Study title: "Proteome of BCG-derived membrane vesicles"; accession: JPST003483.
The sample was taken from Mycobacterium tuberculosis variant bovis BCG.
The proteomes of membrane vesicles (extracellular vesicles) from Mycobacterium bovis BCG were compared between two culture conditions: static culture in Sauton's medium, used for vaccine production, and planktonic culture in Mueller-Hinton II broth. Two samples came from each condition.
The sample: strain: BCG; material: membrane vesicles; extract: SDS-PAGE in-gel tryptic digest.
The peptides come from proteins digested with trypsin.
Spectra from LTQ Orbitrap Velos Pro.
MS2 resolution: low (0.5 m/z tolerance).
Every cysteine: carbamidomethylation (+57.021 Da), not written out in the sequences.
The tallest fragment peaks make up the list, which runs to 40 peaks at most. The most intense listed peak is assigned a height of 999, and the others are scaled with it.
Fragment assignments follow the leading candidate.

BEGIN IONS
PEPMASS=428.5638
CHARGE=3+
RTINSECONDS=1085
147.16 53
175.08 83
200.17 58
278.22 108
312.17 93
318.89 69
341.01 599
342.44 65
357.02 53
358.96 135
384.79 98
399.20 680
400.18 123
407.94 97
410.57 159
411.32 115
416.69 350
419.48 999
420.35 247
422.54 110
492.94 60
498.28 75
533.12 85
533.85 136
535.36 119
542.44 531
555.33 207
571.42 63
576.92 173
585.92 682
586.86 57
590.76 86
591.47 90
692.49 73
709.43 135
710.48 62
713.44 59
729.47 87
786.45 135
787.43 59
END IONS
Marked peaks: 175.08 [y1] | 200.17 [y3 2+] | 278.22 [y5 2+] | 312.17 [y2] | 384.79 [b8-H2O 2+] | 399.20 [y3] | 400.18 [y3 isotope] | 422.54 [parent-H2O 3+] | 492.94 [y9 2+] | 498.28 [y4] | 542.44 [y10 2+] | 555.33 [y5] | 571.42 [b5] | 576.92 [y11-H2O 2+] | 585.92 [y11 2+] | 713.44 [y7] | 729.47 [b7] | 786.45 [b8] | 787.43 [b8 isotope]
Rank 1: LSVRDGTGVSHR
Confidence: firm, 99%
Other candidates: none in contention
Modified residues: none
Elemental formula: C52H90N20O18
Monoisotopic mass: 1282.6742 Da
Error: -3.6 ppm
Share of listed intensity explained: 48%
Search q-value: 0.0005
Protein match: Probable M18 family aminopeptidase 2 (apeB, P9WHT1)
Species: Mycobacterium tuberculosis
Neutral mass: 1282.670 Da
Order not shown by the fragments: R4-D5, G6-T7